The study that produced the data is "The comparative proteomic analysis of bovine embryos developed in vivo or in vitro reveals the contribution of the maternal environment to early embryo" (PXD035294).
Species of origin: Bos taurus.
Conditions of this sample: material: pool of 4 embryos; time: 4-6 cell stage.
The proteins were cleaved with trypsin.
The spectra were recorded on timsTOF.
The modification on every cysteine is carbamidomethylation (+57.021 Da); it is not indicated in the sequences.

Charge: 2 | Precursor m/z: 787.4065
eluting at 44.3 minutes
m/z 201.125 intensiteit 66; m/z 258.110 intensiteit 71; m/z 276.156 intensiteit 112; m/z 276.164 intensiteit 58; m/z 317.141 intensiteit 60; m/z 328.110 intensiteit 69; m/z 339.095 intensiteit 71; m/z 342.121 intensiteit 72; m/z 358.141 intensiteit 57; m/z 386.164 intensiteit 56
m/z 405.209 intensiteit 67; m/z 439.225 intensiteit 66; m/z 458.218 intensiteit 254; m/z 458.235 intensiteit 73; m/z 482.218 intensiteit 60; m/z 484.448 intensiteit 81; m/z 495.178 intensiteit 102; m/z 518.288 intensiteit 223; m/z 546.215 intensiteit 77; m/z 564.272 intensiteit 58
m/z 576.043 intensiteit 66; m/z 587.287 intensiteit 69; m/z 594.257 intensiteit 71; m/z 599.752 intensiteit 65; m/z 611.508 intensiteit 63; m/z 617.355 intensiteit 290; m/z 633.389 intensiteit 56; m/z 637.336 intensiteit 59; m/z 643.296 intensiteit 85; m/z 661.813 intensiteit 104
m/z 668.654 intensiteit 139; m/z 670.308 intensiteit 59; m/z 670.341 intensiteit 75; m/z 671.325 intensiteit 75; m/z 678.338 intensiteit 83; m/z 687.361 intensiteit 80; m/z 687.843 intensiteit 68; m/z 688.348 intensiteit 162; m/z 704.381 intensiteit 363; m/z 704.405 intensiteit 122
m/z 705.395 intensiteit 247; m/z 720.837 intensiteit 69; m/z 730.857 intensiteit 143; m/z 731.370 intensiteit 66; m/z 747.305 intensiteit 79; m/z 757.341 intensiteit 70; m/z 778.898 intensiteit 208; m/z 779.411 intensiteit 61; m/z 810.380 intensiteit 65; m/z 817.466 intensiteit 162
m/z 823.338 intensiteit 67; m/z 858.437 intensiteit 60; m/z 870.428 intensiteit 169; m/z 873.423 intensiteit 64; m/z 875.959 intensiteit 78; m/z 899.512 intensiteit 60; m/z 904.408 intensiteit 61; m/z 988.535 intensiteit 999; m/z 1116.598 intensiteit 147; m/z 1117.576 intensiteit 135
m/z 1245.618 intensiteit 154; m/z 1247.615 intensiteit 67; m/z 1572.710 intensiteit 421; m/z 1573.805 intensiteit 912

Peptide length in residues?
The peptide has 14 residues.

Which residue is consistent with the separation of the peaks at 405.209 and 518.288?
Spacing 113.079 -> leucine or isoleucine (L/I), residue mass 113.084.

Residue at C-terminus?
The residue is arginine (R).

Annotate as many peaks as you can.
201.125: b2 | 276.164: y2 | 386.164: int. QEQ | 405.209: y3 | 458.218: b4 | 518.288: y4 | 617.355: y5 | 643.296: b6 | 678.338: y12-H2O^2+ | 687.361: y12^2+ | 704.405: y6 | 730.857: y13^2+ | 757.341: b7 | 778.898: precursor-NH3^2+ | 817.466: y7 | 870.428: b8 | 988.535: y9 | 1116.598: y10 | 1245.618: y11 | 1573.805: precursor

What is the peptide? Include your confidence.
1. LSQEQGNLSVLETR (confidence 99%)

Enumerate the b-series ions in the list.
b2, b4, b6, b7 and b8.

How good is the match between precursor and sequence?
The m/z should be 787.4127 in theory, so the error is -7.8 ppm.